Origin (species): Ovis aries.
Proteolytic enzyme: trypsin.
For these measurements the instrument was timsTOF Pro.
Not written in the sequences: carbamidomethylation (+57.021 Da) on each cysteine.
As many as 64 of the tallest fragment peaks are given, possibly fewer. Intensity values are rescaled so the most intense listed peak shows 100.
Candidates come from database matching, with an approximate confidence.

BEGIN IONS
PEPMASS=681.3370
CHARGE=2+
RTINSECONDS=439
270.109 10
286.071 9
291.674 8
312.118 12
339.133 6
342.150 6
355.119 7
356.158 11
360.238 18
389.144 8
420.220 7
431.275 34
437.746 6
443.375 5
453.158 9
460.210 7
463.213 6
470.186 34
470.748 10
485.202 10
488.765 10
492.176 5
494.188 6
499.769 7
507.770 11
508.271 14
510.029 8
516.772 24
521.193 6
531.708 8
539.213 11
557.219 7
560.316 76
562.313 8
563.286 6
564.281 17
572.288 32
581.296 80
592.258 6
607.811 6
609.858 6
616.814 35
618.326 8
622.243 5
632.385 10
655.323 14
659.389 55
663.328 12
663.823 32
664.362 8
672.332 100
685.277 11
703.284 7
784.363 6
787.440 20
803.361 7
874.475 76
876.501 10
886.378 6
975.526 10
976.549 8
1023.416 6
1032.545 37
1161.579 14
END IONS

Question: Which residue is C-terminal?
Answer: R, arginine.

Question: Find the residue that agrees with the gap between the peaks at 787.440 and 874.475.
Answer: The match is serine (S): gap 87.035, residue mass 87.032.

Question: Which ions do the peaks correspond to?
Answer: 360.24 (y3 +GKR), 431.28 (y4 +A), 560.32 (y5 +E), 659.39 (y6 +V), 787.44 (y7 +Q), 874.48 (y8 +S), 437.75 (y8++), 975.53 (y9 +T), 1032.55 (y10 +G), 516.77 (y10++), 1161.58 (y11 +E), 581.30 (y11++), 616.81 (y12++ +A), 703.28 (b7), 507.77 (y10-H2O++), 508.27 (y10-NH3++), 572.29 (y11-H2O++), 607.81 (y12-H2O++), 312.12 (b3-H2O), 470.19 (b5-H2O), 557.22 (b6-H2O), 685.28 (b7-H2O), 672.33 (parent-H2O++)

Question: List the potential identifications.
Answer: EAEGTSQVEAGKR [firm, 99%]

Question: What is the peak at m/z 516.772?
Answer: The signal at m/z 516.772 corresponds to y10++, namely the last 10 residues (GTSQVEAGKR), charge 2+.

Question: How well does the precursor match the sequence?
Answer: Against the calculated m/z of 681.3364, the error is +0.9 ppm.

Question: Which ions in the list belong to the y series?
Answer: y3, y4, y5, y6, y7, y8, y9, y10, y11 and y12.

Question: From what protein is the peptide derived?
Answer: Caldesmon 1 (CALD1, A0AC11AMB6), residues 514 to 526; number of other genes with the same peptide: 1.